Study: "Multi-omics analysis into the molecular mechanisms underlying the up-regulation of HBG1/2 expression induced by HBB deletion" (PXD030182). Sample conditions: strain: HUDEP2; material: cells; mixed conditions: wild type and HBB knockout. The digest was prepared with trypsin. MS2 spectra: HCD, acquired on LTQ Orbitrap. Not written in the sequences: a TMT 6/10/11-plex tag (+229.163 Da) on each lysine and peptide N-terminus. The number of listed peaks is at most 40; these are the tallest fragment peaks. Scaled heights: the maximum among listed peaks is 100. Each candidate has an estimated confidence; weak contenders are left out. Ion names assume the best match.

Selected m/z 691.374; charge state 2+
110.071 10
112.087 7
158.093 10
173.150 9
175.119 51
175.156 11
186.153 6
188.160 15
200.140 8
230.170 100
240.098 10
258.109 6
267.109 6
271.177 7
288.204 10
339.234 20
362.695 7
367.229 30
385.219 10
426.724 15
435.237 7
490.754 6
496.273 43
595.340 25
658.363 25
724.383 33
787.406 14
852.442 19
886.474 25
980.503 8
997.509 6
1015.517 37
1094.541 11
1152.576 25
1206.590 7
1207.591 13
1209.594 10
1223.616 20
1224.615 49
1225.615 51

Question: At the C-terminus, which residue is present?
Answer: Arginine (R)

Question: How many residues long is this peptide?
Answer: Number of residues: 9.

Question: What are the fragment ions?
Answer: 175.12: y1, 288.20: y2, 658.36: y5, 787.41: y6, 886.47: y7, 1015.52: y8, 367.23: b1, 496.27: b2, 595.34: b3, 724.38: b4, 362.70: b4^2, 852.44: b5, 426.72: b5^2, 980.50: b6, 490.75: b6^2, 1094.54: b7, 158.09: y1-NH3, 271.18: y2-NH3, 385.22: y3-NH3, 997.51: y8-H2O, 339.23: a1, 240.10: internal-EQ-H2O, 258.11: internal-EQ, 110.07: immonium H, 112.09: immonium R-NH3, 230.17: whole tag

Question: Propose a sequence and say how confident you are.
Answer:
1. HEVEQQNIR (very strong)

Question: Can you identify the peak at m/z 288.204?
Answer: Identity of m/z 288.204: y2 - the last 2 residues (IR), charge 1+.

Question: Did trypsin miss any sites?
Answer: None.

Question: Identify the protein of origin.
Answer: Serine/threonine-protein kinase TAO3 (TAOK3, Q9H2K8), residues 624 to 632.